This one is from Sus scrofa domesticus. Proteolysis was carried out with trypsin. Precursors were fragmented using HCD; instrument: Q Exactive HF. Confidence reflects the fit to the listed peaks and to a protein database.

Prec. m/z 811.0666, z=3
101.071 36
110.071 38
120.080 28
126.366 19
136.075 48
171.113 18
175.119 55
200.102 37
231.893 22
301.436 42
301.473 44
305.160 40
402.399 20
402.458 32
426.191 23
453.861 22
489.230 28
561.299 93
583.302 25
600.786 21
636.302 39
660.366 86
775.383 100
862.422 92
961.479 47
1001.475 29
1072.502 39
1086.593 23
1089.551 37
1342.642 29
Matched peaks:
imm(Q)	101.071
imm(H)	110.071
imm(F)	120.080
y(1)	175.119
int(AQ)	200.102
y(5)	561.299
b(10)++	600.786
b(11)++	636.302
y(6)	660.366
b(6)	775.383
y(8)	862.422
y(9)	961.479
b(8)	1001.475
b(9)	1072.502
y(10)	1089.551
b(12)	1342.642
Possible peptides:
1. FTFHLEPEAQAAQVSDVPTTSR (firm, 99%)
Modified residues: none
Theoretical neutral mass: 2430.1816 Da
Precursor error: -1.5 ppm
Share of listed intensity explained: 67%
Bonds covered: 11 of 21
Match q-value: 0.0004
Precursor neutral mass: 2430.178 Da